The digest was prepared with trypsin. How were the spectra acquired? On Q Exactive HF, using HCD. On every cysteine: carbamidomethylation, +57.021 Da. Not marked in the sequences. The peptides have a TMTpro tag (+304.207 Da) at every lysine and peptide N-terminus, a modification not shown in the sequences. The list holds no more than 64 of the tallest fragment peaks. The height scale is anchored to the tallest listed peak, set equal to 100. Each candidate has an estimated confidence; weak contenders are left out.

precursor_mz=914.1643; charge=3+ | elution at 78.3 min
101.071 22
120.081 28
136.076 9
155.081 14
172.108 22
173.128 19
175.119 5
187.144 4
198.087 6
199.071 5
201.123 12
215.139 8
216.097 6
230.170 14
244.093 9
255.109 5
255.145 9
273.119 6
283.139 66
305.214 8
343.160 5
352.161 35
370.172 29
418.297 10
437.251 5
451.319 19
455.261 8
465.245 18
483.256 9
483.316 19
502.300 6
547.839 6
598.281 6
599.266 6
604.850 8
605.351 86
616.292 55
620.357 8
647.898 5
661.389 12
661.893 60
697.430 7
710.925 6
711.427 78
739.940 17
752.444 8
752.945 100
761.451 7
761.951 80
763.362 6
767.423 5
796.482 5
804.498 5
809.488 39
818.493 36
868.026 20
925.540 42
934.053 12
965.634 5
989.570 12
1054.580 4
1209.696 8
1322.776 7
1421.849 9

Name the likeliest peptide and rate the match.
IKDEDIVTLVDQFPGQSID [secure, 99%]

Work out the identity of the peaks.
101.071 (Q immonium), 120.081 (F immonium), 155.081 (int PG), 173.128 (int VT-CO), 187.144 (int TL-CO), 198.087 (int QS-H2O), 201.123 (int VT), 215.139 (int TL), 216.097 (int QS), 244.093 (int DQ), 255.109 (int GQS-H2O), 273.119 (int GQS), 283.139 (int PGQ), 305.214 (intact tag), 343.160 (int VDQ), 370.172 (int PGQS), 418.297 (b1+), 483.256 (int PGQSI), 483.316 (b3++), 547.839 (b4++), 598.281 (y6-H2O+), 599.266 (y6-NH3+), 605.351 (b5++), 616.292 (y6+), 661.893 (b6++), 711.427 (b7++), 752.945 (b8-H2O++), 761.951 (b8++), 763.362 (y7+), 809.488 (b9-H2O++), 818.493 (b9++), 868.026 (b10++), 925.540 (b11++), 965.634 (b3+), 989.570 (b12++), 1209.696 (b5+), 1322.776 (b6+), 1421.849 (b7+)

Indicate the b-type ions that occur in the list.
b1, b3, b4, b5, b6, b7, b8, b9, b10, b11 and b12.

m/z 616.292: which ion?
m/z 616.292 is identified as y6+, representing the last 6 residues (PGQSID), charge 1+.